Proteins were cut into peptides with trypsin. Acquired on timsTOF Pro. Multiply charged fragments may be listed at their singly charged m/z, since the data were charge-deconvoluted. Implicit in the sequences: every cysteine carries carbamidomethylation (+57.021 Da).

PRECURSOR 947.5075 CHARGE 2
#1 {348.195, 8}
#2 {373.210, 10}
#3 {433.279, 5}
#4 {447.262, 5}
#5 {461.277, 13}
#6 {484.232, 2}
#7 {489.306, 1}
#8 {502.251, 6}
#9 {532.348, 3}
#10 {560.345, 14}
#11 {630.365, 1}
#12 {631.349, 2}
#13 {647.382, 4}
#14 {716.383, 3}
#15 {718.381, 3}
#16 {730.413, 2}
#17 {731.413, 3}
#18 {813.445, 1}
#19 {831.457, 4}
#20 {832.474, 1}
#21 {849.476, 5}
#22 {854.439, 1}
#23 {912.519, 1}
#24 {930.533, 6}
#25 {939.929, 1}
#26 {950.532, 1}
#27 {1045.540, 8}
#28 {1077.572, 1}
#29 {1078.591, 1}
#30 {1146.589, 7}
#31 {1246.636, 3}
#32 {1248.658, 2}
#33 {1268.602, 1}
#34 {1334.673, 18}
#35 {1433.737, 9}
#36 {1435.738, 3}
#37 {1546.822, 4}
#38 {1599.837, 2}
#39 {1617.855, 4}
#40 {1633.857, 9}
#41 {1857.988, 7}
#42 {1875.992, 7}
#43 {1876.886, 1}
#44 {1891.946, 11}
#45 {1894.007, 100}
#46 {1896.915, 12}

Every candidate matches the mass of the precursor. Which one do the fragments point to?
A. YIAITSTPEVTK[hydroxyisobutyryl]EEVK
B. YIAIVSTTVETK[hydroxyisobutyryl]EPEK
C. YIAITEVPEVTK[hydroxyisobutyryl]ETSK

Candidate B. b and y ions matched in the spectrum: 5 for A, 15 for B and 5 for C.

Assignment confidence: strong, 90%
Ion assignments: 373.210 -> y3 +PEK, 502.251 -> y4 +E, 716.383 -> y5 +K[hydroxyisobutyryl], 1045.540 -> y8 +VET, 1146.589 -> y9 +T, 1334.673 -> y11 +ST, 1433.737 -> y12 +V, 1546.822 -> y13 +I, 1617.855 -> y14 +A, 348.195 -> b3 +YIA, 461.277 -> b4 +I, 560.345 -> b5 +V, 647.382 -> b6 +S, 849.476 -> b8 +TT, 1077.572 -> b10 +VE, 1599.837 -> y14-H2O, 730.413 -> b7-H2O, 831.457 -> b8-H2O, 930.533 -> b9-H2O, 433.279 -> a4, 532.348 -> a5, 1894.007 -> parent